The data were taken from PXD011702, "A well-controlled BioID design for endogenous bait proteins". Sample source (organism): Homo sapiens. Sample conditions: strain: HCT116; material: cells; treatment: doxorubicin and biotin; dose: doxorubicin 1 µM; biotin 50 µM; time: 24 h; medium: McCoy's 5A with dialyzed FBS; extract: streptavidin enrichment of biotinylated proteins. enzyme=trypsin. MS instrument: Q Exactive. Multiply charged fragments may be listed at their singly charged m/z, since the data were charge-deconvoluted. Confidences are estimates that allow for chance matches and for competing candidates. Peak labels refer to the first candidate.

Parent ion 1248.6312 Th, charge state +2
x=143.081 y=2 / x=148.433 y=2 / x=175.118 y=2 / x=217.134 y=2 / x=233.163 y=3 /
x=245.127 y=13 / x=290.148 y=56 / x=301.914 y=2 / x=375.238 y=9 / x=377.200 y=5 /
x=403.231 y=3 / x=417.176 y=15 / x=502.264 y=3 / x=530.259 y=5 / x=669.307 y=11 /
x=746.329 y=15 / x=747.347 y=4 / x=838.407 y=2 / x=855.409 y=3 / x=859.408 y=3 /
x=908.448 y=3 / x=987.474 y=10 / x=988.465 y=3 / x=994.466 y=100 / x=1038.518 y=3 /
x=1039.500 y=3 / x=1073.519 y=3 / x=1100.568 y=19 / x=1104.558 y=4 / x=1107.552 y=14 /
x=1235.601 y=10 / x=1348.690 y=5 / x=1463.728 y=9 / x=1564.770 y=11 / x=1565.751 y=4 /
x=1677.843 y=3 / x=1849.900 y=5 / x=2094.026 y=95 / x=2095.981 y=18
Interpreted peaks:
b_2 143.081
internal PF-CO 217.134
internal PF 245.127
b_3 290.148
a_4 375.238
y_3 377.200
b_4 403.231
internal PFGD 417.176
internal PFGDI 530.259
y_5 669.307
y_8 994.466
y_18-H2O++ 1038.518
y_9 1107.552
y_10 1235.601
y_11 1348.690
y_12 1463.728
y_13 1564.770
y_14 1677.843
y_16 1849.900
y_18 2094.026
Leading candidate: AAFIPFGDITDIQIPLDYETEK
Match probability: 99%
Modified residues: none | Formula: C116H174N24O37 | Mass error: +0.3 ppm | Bonds covered: 13 of 21 | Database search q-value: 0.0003 | From protein: Peptidyl-prolyl cis-trans isomerase E (PPIE, Q9UNP9) | Protein positions: 24-45 | Species: Homo sapiens | Peptide ends: one end was not made by the enzyme | Residues the ladder does not order: P5-F6, G7-D8, P15-D17, Y18-E19, T20-K22